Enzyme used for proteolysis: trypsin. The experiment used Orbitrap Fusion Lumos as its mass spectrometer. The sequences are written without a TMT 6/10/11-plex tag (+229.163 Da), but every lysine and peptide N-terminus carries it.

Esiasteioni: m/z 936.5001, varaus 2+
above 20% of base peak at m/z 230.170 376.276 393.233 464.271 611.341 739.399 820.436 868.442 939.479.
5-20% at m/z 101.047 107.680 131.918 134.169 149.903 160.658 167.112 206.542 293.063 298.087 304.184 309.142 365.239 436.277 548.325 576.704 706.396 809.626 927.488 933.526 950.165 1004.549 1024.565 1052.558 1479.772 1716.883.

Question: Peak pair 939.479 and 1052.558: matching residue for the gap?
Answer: For a gap of 113.079, the match is leucine or isoleucine (L/I), with residue mass 113.084.

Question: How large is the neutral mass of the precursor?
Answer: 1870.986 Da, calculated as (m/z − 1.00728) × 2.

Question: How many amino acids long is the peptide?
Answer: It has 13 residues.

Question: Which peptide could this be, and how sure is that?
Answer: YAFQEALNSAGDK, confident

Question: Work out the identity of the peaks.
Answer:
intact tag	230.17
a1	365.24
y1	376.28
b1	393.23
a2	436.28
b2	464.27
y3	548.33
b3	611.34
y5	706.40
b4	739.40
y6	820.44
b5	868.44
precursor-H2O(2+)	927.49
y7	933.53
b6	939.48
y8	1004.55
a7	1024.57
b7	1052.56
y12	1479.77